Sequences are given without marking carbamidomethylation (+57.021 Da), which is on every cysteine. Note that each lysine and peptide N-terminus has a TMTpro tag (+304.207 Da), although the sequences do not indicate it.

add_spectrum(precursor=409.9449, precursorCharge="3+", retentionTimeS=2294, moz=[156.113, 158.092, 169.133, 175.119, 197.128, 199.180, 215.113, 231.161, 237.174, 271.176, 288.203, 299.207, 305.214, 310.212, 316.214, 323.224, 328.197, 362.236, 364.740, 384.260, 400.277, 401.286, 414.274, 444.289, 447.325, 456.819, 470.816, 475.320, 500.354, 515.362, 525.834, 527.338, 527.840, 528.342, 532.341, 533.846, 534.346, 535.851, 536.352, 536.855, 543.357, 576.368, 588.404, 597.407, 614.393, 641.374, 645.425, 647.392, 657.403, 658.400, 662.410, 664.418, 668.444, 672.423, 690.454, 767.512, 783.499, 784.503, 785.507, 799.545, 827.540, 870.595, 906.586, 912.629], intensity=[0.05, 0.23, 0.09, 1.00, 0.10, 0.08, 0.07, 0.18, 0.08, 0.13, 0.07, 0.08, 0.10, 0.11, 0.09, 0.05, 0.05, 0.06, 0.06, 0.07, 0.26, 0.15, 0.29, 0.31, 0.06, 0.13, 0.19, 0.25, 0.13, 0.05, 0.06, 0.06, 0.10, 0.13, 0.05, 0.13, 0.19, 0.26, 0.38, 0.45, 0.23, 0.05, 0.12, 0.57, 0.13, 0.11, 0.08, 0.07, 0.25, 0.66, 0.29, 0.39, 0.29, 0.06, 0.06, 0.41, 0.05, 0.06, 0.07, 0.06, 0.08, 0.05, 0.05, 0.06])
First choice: RVAPVLIR (confidence 99%)
Modified residues: only the fixed ones; Elemental formula: C50[13C]7H103N15[15N]2O12; Cleavages seen: 7 of 7
Explained peaks:
ion	m/z
y1-NH3	158.092
int PV-CO	169.133
y1	175.119
int PV	197.128
b1++	231.161
y2-NH3	271.176
y2	288.203
y5++	299.207
whole tag	305.214
int PVL	310.212
b3++	316.214
b4++	364.740
y7++	384.260
y3	401.286
b5++	414.274
b6++	470.816
y4	500.354
b2-NH3	543.357
y5	597.407
b3-NH3	614.393
y6	668.444
y7	767.512
a5	799.545
b5	827.540

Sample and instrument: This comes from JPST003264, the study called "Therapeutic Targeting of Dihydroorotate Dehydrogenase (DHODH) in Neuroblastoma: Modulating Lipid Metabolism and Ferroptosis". Source organism: Homo sapiens. Cells lysed in SDC/SLS phase-transfer buffer, reduced, alkylated, Lys-C/trypsin digested, TMTpro 18-plex labelled, pooled, high-pH reversed-phase fractionated into 8 fractions; nano-LC C18 50 min gradient, Orbitrap Fusion Lumos DDA HCD MS2. The sample: strain: SK-N-BE(2)C; material: cells; medium: DMEM with 10% fetal bovine serum; mixed conditions: Regorafenib vs DMSO vehicle, DHODH shRNA knockdown vs LacZ control; fraction: fraction 7. The enzyme used for digestion was trypsin. The spectra come from Orbitrap Fusion Lumos, and fragmentation was by HCD.